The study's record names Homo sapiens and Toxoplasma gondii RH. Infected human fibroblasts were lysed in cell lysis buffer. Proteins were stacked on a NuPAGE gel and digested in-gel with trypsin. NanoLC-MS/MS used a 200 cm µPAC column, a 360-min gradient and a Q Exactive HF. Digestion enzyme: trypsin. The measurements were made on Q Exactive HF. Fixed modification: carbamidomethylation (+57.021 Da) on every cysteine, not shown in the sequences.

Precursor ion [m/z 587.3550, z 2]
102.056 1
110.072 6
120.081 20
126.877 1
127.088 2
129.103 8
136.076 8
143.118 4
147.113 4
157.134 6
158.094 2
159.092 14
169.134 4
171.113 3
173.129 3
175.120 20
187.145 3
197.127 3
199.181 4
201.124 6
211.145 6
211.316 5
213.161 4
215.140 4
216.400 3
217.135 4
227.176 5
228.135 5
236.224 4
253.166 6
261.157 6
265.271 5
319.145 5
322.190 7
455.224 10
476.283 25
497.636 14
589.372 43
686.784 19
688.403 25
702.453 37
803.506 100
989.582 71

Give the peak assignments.
175.120 → y1 +R
476.283 → y4 +LTS
589.372 → y5 +I
702.453 → y6 +L
803.506 → y7 +T
989.582 → y8 +W
158.094 → y1-NH3
157.134 → a2
187.145 → internal TL-CO
197.127 → internal TL-H2O
199.181 → internal LI-CO
215.140 → internal TL
227.176 → internal LI
159.092 → Imm-W

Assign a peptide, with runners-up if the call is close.
1. ALWTLILTSR, 99%

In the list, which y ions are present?
y1, y4, y5, y6, y7 and y8.

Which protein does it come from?
ER membrane protein complex subunit 2 (BN1205_109340, B9QP59, Toxoplasma gondii), residues 229 to 238.

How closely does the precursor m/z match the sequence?
m/z calculated: 587.3531. Resulting error: +3.2 ppm.

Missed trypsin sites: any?
It has none.